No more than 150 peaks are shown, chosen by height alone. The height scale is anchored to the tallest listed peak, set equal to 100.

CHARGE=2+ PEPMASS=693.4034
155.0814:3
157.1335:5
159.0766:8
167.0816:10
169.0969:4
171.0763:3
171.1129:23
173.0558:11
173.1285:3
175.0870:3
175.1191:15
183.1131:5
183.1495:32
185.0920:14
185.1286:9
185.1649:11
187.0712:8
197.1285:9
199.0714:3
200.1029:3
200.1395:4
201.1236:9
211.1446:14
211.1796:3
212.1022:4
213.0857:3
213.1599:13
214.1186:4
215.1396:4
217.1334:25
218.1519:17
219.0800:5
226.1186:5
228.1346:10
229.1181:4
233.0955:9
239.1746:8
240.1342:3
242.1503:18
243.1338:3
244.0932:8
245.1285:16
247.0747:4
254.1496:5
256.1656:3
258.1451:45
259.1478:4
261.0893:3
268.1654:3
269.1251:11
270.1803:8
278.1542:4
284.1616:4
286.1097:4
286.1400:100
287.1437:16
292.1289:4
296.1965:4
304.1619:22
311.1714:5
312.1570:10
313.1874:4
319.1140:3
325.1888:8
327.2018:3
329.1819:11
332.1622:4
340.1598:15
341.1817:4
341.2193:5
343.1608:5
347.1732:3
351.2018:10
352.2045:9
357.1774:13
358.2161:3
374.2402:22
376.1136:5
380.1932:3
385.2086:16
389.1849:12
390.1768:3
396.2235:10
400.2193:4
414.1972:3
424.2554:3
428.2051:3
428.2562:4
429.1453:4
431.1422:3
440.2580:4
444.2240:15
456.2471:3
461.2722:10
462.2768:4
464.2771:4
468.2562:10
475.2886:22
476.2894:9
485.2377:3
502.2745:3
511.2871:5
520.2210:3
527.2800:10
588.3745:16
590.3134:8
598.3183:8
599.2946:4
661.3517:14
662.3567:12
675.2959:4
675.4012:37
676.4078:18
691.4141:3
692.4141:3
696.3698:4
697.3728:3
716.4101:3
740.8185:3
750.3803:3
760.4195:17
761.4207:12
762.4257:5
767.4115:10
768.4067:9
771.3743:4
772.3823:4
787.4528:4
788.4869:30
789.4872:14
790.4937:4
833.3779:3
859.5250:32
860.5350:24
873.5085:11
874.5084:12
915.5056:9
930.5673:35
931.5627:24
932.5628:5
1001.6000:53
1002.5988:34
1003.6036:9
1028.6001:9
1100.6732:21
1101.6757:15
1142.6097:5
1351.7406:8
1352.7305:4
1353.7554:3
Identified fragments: 218.1519 = y2 +AK, 374.2402 = y4 +GV, 475.2886 = y5 +T, 588.3745 = y6 +L, 675.4012 = y7 +S, 788.4869 = y8 +L, 859.5250 = y9 +A, 930.5673 = y10 +A, 1001.6000 = y11 +A, 1100.6732 = y12 +V, 173.0558 = b2 +DG, 286.1400 = b3 +I, 385.2086 = b4 +V, 456.2471 = b5 +A, 527.2800 = b6 +A, 598.3183 = b7 +A, 200.1395 = y2-H2O, 201.1236 = y2-NH3, 258.1451 = a3, 157.1335 = internal-AL-CO, 159.0766 = internal-TG, 171.1129 = internal-GI, 185.1286 = internal-AL, 185.1649 = internal-IV-CO, 197.1285 = internal-LT-H2O, 213.1599 = internal-IV, 214.1186 = internal-AAA, 215.1396 = internal-LT, 228.1346 = internal-GVA, 242.1503 = internal-VAA, 256.1656 = internal-AAL, 270.1803 = internal-GIV, 313.1874 = internal-VAAA, 327.2018 = internal-AAAL, 329.1819 = internal-TGVA, 341.2193 = internal-GIVA, 259.1478 = a3 isotope, 287.1437 = b3 isotope, 476.2894 = y5 isotope, 676.4078 = y7 isotope, 789.4872 = y8 isotope, 790.4937 = y8 2nd isotope, 860.5350 = y9 isotope, 931.5627 = y10 isotope, 932.5628 = y10 2nd isotope, 1002.5988 = y11 isotope, 1003.6036 = y11 2nd isotope, 1101.6757 = y12 isotope
Top hit: DGIVAAALSLTGVAK - confident
Theoretical neutral mass: 1384.7926 Da
Precursor mass error: -0.2 ppm
Intensity explained: 54%
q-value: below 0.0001
Source protein: 2-oxoglutarate dehydrogenase E1 component (SPO0585, Q5LVW0)
Protein's organism: Ruegeria pomeroyi
Precursor neutral mass: 1384.792 Da
Order not fixed by the main ion series: D1-G2, G12-V13, A14-K15

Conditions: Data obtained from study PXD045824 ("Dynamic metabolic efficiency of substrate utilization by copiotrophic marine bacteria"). The study's record names Alteromonas macleodii and Ruegeria pomeroyi DSS-3. Recorded for this sample: strain: DSS-3; material: cells; medium: acetate. The proteins underwent trypsin digestion. Acquisition instrument: Orbitrap Fusion.